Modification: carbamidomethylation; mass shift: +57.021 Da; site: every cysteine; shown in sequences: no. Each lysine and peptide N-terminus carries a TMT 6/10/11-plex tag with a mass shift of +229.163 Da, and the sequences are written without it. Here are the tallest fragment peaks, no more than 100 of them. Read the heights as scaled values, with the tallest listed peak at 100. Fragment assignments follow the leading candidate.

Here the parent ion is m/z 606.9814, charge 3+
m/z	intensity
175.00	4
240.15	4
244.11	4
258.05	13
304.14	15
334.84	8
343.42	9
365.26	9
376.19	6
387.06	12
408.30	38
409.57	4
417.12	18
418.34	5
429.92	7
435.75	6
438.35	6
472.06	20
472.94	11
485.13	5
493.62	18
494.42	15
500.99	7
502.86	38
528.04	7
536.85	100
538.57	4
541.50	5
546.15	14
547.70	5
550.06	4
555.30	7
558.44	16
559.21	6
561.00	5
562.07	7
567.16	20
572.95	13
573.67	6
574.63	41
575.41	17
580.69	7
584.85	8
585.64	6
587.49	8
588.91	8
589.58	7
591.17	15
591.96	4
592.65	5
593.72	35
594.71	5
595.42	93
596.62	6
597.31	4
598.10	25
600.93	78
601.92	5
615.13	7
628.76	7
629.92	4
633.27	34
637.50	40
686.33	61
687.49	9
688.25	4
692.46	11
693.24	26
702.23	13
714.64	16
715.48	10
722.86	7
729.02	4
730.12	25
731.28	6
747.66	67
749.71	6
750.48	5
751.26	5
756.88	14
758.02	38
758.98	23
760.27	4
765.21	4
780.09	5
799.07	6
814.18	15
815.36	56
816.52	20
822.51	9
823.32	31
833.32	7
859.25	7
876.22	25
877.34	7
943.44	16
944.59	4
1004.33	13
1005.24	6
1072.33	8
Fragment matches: y1 = 175.00, y2 = 304.14, y3 = 417.12, y4 = 546.15, y5 = 633.27, y7 = 876.22, y8 = 1004.33, y8^2 = 502.86, y9^2 = 567.16, b4 = 686.33, b5 = 815.36, b5^2 = 408.30, b6 = 943.44, b7 = 1072.33, b7^2 = 536.85, b8^2 = 593.72, b9^2 = 637.50, b10^2 = 702.23, b11^2 = 758.02, b12^2 = 823.32, y6-H2O^2 = 365.26, b3-H2O = 555.30, b2 or b6^2 = 472.06, parent-H2O^3 = 600.93, b4 M+1 = 687.49, b5 M+1 = 816.52, y7 M+1 = 877.34, b6 M+1 = 944.59, y8 M+1 = 1005.24
Peptide call: LETLEQENSELER
How sure: 99%
Also possible: n/a
PTMs: only the fixed ones; Monoisotopic mass: 1817.9210 Da; Error: +0.8 ppm; Cleavages seen: 9 of 12; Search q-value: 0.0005; From protein: Girdin (Ccdc88a, Q5SNZ0); Species: Mus musculus; Order not shown by the fragments: L1-L4

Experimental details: Species in the dataset: Homo sapiens and Mus musculus. Conditions of this sample: material: hippocampus; tmt channels: Ubqln2 knockout and wild type littermates mixed; method: TMT10-plex SPS-MS3, Orbitrap Fusion; fraction: 6. Protease used: trypsin. Note that fragmentation was by CID. Fragment m/z values are accurate only to about 0.5.